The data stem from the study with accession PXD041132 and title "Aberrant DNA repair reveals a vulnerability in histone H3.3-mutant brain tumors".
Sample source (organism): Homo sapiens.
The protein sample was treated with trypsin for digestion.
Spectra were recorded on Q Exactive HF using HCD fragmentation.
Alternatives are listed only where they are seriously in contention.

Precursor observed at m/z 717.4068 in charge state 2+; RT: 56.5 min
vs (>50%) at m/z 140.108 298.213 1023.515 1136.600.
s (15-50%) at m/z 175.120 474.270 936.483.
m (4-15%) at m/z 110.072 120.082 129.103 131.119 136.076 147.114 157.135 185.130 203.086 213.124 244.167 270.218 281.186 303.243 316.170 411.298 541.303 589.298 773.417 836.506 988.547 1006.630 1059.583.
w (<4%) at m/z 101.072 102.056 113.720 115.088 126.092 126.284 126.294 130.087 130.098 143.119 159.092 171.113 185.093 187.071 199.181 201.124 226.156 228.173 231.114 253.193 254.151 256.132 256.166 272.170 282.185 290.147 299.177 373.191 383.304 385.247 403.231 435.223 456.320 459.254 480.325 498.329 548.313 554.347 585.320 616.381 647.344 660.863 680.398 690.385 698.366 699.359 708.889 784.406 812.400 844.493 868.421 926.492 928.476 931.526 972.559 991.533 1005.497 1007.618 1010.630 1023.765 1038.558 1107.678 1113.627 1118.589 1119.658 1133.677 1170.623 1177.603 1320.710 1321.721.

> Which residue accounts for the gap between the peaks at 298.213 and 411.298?
The residue matching the gap of 113.085 is leucine or isoleucine (L/I), residue mass 113.084.

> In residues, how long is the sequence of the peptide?
11 residues in total.

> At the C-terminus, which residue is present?
Arginine (R).

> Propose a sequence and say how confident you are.
LK[Propionyl]ISYK[Propionyl]DALDR
Probability correct: 90%

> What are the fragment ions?
mz,ion
175.120,y1 +R
290.147,y2 +D
403.231,y3 +L
474.270,y4 +A
589.298,y5 +D
773.417,y6 +K[Propionyl]
936.483,y7 +Y
1023.515,y8 +S
1136.600,y9 +I
1320.710,y10 +K[Propionyl]
660.863,y10^2
298.213,b2 +LK[Propionyl]
411.298,b3 +I
498.329,b4 +S
1005.497,y8-H2O
1118.589,y9-H2O
281.186,b2-NH3
480.325,b4-H2O
270.218,a2
383.304,a3
708.889,prec-NH3^2
157.135,int AL-CO
185.130,int AL
187.071,int DA
201.124,int IS
385.247,int K[Propionyl]IS
435.223,int SYK[Propionyl]
548.313,int K[Propionyl]ISY
136.076,imm(Y)
1321.721,y10 iso1

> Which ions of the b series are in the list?
b2, b3 and b4.

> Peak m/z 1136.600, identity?
mz=1136.600; ion=y9; description=the last 9 residues (ISYKDALDR), charge 1+

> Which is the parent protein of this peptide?
Plectin (PLEC, Q15149), residues 4579 to 4589.

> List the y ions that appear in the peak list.
y1, y2, y3, y4, y5, y6, y7, y8, y9 and y10.